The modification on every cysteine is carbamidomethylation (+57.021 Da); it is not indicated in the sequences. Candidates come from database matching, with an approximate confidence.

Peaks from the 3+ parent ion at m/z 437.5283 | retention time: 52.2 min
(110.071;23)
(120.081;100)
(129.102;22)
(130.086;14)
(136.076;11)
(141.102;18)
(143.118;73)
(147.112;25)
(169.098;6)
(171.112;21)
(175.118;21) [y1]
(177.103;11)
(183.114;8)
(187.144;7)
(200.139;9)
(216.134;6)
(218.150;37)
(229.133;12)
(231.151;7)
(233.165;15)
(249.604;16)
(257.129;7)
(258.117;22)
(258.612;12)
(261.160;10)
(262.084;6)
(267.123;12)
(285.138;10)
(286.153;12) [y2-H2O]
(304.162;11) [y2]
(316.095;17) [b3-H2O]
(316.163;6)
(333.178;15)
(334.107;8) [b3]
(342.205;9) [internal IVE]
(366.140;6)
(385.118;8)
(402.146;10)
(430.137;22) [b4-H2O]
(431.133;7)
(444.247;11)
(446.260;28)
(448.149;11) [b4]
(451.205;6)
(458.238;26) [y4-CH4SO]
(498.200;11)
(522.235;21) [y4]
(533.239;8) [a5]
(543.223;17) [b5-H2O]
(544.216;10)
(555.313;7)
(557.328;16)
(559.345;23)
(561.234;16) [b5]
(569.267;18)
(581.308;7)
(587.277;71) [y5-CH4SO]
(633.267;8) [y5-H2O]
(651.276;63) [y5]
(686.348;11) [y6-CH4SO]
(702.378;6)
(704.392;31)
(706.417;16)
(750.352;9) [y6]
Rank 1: EGM[Oxidation]NIVEAM[Oxidation]ER
How sure: 99%
Bond coverage: 7 of 10; Precursor neutral mass: 1309.563 Da; Residues whose order the peaks leave open: E1-M3, A8-M9

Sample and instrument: Species listed for the study: Homo sapiens and Mus musculus. Conditions of this sample: strain: C57BL/6; material: cerebellum; genotype: Sacs knockout; extract: whole tissue lysate (8 M urea); method: Orbitrap Exploris 480. Cleavage enzyme: trypsin. These are HCD spectra.